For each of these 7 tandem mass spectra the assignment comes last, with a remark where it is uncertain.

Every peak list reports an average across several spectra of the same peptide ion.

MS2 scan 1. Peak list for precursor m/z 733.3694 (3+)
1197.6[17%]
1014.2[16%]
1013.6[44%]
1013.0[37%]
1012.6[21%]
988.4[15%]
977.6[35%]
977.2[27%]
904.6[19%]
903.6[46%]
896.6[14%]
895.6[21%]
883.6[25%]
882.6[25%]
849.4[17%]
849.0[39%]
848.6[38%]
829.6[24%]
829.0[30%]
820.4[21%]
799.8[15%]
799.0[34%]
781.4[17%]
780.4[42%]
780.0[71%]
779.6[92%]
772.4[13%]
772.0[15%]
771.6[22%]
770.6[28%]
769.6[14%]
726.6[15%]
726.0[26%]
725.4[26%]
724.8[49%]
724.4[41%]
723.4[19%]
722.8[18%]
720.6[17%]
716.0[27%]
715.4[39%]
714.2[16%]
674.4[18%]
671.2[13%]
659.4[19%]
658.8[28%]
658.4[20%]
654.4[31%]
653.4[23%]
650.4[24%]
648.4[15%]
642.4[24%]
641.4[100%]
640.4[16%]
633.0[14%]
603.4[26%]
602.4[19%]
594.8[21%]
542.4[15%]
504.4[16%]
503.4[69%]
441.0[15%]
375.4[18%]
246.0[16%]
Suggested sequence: LEADLVQIQGEVDDAVQEAR - secure
Formula: C92H152N26O36
Marked peaks: 375.4 (y3 +EAR) | 503.4 (y4 +Q) | 602.4 (y5 +V) | 903.6 (y8 +DDA) | 594.8 (y11^2 +GEV) | 658.8 (y12^2 +Q) | 715.4 (y13^2 +I) | 779.6 (y14^2 +Q) | 829.0 (y15^2 +V) | 542.4 (b5) | 641.4 (b6 +V) | 769.6 (b7 +Q) | 882.6 (b8 +I) | 648.4 (b12^2) | 799.0 (b15^2 +DDA) | 848.6 (b16^2 +V) | 977.2 (b18^2 +QE) | 1012.6 (b19^2 +A) | 770.6 (y14-H2O^2 or y7-H2O) | 504.4 (y4 M+1) | 642.4 (b6 M+1) | 904.6 (y8 M+1)

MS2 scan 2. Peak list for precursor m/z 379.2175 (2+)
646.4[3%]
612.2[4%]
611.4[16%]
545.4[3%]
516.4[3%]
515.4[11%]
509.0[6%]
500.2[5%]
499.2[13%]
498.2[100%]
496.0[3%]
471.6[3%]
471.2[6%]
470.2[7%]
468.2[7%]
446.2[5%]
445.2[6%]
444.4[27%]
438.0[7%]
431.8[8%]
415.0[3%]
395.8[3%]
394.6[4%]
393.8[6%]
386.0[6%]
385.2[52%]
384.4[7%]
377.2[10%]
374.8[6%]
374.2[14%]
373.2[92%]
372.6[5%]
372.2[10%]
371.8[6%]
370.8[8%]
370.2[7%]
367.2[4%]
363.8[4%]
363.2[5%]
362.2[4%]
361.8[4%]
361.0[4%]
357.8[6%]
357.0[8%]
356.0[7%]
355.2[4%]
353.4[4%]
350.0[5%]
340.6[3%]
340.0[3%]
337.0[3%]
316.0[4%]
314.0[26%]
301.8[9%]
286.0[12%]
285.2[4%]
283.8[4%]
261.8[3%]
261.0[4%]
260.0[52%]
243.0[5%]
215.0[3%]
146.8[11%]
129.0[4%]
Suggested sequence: E[Glu->pyro-Glu]MAALIK - secure
Formula: C34H60N8O9S; Protein: Aspartate aminotransferase, mitochondrial (got2a, Q7SYK7); Location: 226-232
Marked peaks: 146.8 (y1 +K) | 260.0 (y2 +I) | 373.2 (y3 +L) | 444.4 (y4 +A) | 515.4 (y5 +A) | 646.4 (y6 +M) | 243.0 (b2 +E[Glu->pyro-Glu]M) | 314.0 (b3 +A) | 385.2 (b4 +A) | 498.2 (b5 +L) | 611.4 (b6 +I) | 367.2 (b4-H2O) | 215.0 (a2) | 286.0 (a3) | 374.2 (y3 M+1) | 445.2 (y4 M+1) | 499.2 (b5 M+1) | 516.4 (y5 M+1)

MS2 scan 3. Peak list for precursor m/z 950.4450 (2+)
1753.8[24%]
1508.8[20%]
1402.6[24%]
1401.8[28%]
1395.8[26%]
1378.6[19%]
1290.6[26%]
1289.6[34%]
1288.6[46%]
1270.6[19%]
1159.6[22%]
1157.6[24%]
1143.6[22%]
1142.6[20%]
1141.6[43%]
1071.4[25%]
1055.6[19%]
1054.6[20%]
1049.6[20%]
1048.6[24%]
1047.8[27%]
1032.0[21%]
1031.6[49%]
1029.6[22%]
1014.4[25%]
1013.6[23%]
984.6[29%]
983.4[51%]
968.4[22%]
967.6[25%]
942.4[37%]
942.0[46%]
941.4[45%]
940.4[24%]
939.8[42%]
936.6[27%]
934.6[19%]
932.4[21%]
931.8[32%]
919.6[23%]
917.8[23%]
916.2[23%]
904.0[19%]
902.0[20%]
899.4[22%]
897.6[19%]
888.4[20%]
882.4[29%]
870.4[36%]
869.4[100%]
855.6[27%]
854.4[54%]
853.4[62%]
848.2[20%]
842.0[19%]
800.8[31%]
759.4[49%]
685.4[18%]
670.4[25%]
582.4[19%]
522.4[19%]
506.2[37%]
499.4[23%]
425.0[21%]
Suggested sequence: AAAADVIM[Oxidation]SSNPSYMEVK - uncertain / AAAADVIMSSNPSYM[Oxidation]EVK - uncertain
The fragments leave the site open.
Protein: Microsomal triglyceride transfer protein large subunit (mttp, A0A0R4IVV0); Location: 539-556
Marked peaks (first sequence): 506.2 (y4) | 853.4 (y7 +PSY) | 967.6 (y8 +N) | 1054.6 (y9 +S) | 1141.6 (y10 +S) | 1288.6 (y11 +M[Oxidation]) | 1401.8 (y12 +I) | 499.4 (b6) | 759.4 (b8 +IM[Oxidation]) | 1753.8 (b17) | 1270.6 (y11-H2O) | 1029.6 (b11-H2O) | 1508.8 (b15-NH3) | 941.4 (precursor-H2O^2) | 1142.6 (y10 M+1) | 1289.6 (y11 M+1)

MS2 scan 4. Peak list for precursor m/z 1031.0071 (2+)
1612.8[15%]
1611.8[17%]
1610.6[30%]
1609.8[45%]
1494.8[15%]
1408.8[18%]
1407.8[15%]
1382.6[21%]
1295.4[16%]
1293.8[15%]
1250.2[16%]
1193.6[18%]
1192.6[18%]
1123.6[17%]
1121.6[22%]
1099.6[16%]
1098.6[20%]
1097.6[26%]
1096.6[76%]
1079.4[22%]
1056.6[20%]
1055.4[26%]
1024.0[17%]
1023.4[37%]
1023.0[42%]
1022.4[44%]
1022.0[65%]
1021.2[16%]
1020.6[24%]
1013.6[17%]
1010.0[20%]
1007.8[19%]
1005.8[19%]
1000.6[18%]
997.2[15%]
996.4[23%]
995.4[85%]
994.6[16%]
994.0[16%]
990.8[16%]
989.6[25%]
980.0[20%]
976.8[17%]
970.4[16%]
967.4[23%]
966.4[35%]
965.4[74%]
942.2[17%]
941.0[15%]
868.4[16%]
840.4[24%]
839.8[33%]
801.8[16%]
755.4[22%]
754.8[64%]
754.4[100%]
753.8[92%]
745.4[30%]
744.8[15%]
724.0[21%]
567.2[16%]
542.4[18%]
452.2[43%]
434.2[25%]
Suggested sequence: Q[Gln->pyro-Glu]ATVGDVNTARPGMLDFTGK - secure
Formula: C88H141N25O30S
Marked peaks: 452.2 (y4) | 567.2 (y5 +D) | 868.4 (y8 +GML) | 965.4 (y9 +P) | 1121.6 (y10 +R) | 1192.6 (y11 +A) | 1293.8 (y12 +T) | 1407.8 (y13 +N) | 753.8 (y14^2 +V) | 839.8 (y16^2 +GD) | 1096.6 (b11) | 1193.6 (b12 +P) | 1494.8 (b15 +GML) | 1609.8 (b16 +D) | 1022.0 (precursor-H2O^2) | 966.4 (y9 M+1) | 1097.6 (b11 M+1)

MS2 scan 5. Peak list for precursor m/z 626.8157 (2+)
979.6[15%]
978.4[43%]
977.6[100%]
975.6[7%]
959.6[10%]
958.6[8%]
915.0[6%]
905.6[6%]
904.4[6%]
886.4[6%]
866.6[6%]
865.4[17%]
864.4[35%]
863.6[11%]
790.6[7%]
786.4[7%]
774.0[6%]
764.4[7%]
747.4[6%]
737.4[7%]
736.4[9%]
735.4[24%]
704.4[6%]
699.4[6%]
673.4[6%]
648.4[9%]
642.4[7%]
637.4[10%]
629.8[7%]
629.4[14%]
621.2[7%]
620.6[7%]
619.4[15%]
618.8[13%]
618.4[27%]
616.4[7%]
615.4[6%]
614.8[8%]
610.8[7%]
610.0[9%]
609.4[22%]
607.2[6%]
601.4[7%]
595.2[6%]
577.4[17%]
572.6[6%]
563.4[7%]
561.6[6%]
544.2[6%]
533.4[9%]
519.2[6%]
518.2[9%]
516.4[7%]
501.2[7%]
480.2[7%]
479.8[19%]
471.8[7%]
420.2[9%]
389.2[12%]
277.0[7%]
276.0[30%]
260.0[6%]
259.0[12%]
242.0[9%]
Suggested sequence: FQLESDIAAMK - secure
Formula: C55H89N13O18S
Marked peaks: 420.2 (y4) | 533.4 (y5 +I) | 648.4 (y6 +D) | 735.4 (y7 +S) | 864.4 (y8 +E) | 977.6 (y9 +L) | 276.0 (b2 +FQ) | 389.2 (b3 +L) | 518.2 (b4 +E) | 904.4 (b8) | 975.6 (b9 +A) | 501.2 (b4-NH3) | 886.4 (b8-H2O) | 618.8 (precursor-NH3^2) | 736.4 (y7 M+1) | 865.4 (y8 M+1) | 978.4 (y9 M+1)

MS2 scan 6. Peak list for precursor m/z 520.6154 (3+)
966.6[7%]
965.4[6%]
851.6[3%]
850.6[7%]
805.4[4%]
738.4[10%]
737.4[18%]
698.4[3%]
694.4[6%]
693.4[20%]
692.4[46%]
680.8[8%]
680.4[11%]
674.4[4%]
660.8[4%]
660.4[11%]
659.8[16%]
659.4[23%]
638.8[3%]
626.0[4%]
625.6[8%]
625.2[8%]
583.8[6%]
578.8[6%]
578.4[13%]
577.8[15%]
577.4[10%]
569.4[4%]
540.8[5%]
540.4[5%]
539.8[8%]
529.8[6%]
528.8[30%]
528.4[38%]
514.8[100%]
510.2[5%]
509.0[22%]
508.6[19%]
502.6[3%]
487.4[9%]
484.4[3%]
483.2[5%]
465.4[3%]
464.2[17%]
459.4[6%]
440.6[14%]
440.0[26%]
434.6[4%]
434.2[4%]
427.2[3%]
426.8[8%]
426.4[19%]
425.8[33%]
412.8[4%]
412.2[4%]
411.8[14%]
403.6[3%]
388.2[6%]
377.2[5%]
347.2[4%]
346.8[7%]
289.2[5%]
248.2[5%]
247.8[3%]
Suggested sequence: EIYVHILDLSETK - secure
Formula: C71H114N16O23
Marked peaks: 248.2 (y2 +TK) | 377.2 (y3 +E) | 464.2 (y4 +S) | 577.4 (y5 +L) | 692.4 (y6 +D) | 805.4 (y7 +L) | 528.4 (y9^2 +HI) | 577.8 (y10^2 +V) | 659.4 (y11^2 +Y) | 440.0 (y11^3) | 388.2 (b3-H2O) | 487.4 (b4-H2O) | 737.4 (b6-H2O) | 425.8 (b7-H2O^2) | 514.8 (precursor-H2O^3) | 465.4 (y4 M+1) | 693.4 (y6 M+1) | 738.4 (b6-H2O M+1)

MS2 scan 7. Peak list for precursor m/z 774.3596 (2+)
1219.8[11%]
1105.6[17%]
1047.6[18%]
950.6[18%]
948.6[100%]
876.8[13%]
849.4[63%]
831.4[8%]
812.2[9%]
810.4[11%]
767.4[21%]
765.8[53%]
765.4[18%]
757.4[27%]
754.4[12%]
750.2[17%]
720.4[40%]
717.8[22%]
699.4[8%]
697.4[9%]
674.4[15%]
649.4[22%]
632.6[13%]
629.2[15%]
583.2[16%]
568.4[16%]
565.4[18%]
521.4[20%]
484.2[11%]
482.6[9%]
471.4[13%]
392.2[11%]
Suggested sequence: LSENGVVEAQEC[Carbamidomethyl]GR - secure
Formula: C61H102N20O25S
Marked peaks: 392.2 (y3 +C[Carbamidomethyl]GR) | 521.4 (y4 +E) | 649.4 (y5 +Q) | 720.4 (y6 +A) | 849.4 (y7 +E) | 948.6 (y8 +V) | 1047.6 (y9 +V) | 674.4 (y12^2 +ENG) | 699.4 (b7) | 831.4 (y7-H2O) | 484.2 (b5-NH3) | 765.8 (precursor-H2O^2)

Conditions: Origin (species): Danio rerio. Fragmented using CID. The fragment scans are low resolution (about ±0.5 m/z).